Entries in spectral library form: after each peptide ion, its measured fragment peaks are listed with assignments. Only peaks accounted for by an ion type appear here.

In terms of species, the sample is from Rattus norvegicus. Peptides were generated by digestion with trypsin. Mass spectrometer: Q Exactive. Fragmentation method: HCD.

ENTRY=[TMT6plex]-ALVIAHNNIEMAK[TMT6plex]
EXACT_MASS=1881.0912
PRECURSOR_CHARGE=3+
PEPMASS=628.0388
• [110.0716,1000] (Imm-H)
• [181.1084,29] (int. AH-CO)
• [209.1032,41] (int. AH)
• [229.0930,69] (int. NN)
• [230.1701,266] (whole tag)
• [252.1085,85] (int. HN)
• [273.2118,27] (a1)
• [301.2071,83] (b1)
• [323.1465,15] (int. AHN)
• [345.1967,30] (y4-H2O++)
• [357.1774,11] (int. NIE)
• [376.2755,225] (y1)
• [386.2961,11] (a2)
• [414.2913,172] (b2)
• [417.7733,191] (b6++)
• [447.3126,266] (y2)
• [474.7950,300] (b7++)
• [485.3641,45] (a3)
• [513.3596,441] (b3)
• [523.3038,50] (b8-NH3++)
• [531.8168,219] (b8++)
• [578.3533,259] (y3)
• [579.8439,18] (b9-NH3++)
• [588.3552,38] (b9++)
• [644.3649,43] (b10-NH3++)
• [669.4841,17] (a5)
• [689.3848,61] (y4-H2O)
• [697.4803,600] (b5)
• [707.3951,374] (y4)
• [806.5425,17] (a6)
• [820.4811,80] (y5)
• [834.5366,32] (b6)
• [934.5214,76] (y6)
• [1031.5350,15] (y7-NH3)
• [1048.5649,52] (y7)
Assignment confidence: secure

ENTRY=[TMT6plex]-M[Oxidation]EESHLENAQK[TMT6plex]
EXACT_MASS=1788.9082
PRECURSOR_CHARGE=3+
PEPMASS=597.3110
• [110.0716,1000] (Imm-H)
• [230.1700,821] (whole tag)
• [376.2755,600] (y1)
• [421.1890,58] (b5-H2O++)
• [430.1939,264] (b5++)
• [504.3352,149] (y2)
• [571.2911,118] (b3-CH4SO)
• [575.3701,245] (y3)
• [658.3243,146] (b4-CH4SO)
• [689.4122,148] (y4)
• [704.3099,79] (b4-H2O)
• [722.3243,86] (b4)
• [795.3765,86] (b5-CH4SO)
• [818.4542,269] (y5)
Assignment confidence: secure